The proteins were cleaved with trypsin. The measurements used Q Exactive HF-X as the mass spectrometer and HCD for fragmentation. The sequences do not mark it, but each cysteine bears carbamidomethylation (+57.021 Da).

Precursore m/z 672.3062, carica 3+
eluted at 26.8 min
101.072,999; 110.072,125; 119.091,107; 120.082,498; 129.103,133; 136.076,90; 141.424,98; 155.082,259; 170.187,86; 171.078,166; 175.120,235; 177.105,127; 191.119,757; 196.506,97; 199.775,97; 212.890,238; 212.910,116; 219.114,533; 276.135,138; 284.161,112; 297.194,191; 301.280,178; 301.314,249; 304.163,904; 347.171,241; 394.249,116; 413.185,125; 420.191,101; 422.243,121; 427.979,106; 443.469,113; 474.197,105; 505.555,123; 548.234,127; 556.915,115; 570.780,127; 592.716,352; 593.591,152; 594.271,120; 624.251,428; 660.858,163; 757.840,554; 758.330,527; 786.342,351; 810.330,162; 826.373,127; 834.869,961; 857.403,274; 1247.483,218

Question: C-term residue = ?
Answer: R, arginine.

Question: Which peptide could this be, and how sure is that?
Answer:
1. AFQPGPGIGGDAHFDEDER (0.99)

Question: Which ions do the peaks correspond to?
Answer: 175.120 (y1); 304.163 (y2); 548.234 (y4); 810.330 (y6); 474.197 (y7++); 1247.483 (y11); 624.251 (y11++); 757.840 (y14++); 786.342 (y15++); 834.869 (y16++); 556.915 (y16+++); 219.114 (b2); 347.171 (b3); 191.119 (a2); 155.082 (int. PG); 276.135 (int. FQ); 422.243 (int. PGPGI); 101.072 (immonium Q); 110.072 (immonium H); 120.082 (immonium F)